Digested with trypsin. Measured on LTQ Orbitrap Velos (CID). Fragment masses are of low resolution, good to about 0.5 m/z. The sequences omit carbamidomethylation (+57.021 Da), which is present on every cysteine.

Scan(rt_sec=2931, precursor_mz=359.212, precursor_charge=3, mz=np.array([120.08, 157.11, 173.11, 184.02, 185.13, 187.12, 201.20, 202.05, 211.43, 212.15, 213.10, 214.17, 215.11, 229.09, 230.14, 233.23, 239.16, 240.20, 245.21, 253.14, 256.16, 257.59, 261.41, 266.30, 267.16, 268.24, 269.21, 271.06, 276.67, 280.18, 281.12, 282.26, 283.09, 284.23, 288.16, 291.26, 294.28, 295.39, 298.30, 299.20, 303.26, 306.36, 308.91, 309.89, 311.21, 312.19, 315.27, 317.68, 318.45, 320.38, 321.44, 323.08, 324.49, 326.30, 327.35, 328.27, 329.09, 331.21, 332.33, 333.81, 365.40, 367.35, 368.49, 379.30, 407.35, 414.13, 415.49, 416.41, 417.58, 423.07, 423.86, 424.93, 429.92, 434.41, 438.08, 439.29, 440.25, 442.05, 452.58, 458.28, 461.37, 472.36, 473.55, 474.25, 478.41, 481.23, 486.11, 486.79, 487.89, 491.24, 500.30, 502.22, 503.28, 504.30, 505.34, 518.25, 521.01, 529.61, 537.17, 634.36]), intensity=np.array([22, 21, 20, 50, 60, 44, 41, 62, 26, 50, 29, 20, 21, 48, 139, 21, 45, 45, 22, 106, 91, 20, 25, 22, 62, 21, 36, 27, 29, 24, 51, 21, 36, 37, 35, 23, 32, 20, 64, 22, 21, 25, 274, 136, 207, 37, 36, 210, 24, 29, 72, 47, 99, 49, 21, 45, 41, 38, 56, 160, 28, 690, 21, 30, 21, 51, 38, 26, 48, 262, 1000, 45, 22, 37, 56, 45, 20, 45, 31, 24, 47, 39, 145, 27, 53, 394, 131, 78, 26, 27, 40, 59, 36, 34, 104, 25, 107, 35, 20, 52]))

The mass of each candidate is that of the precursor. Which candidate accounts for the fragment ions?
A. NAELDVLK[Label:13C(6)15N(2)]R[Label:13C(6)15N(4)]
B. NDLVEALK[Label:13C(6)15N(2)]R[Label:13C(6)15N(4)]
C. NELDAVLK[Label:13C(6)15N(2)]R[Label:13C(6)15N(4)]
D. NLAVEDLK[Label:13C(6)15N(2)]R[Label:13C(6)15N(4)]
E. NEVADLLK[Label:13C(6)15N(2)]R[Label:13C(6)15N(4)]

Option B.

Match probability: 99%
Peak assignments: [(185.13, "y1"), (230.14, "b2"), (253.14, "y4++"), (308.91, "y5-H2O++"), (317.68, "y5++"), (367.35, "y6++"), (423.86, "y7++"), (434.41, "y3"), (481.23, "y8++"), (505.34, "y4")]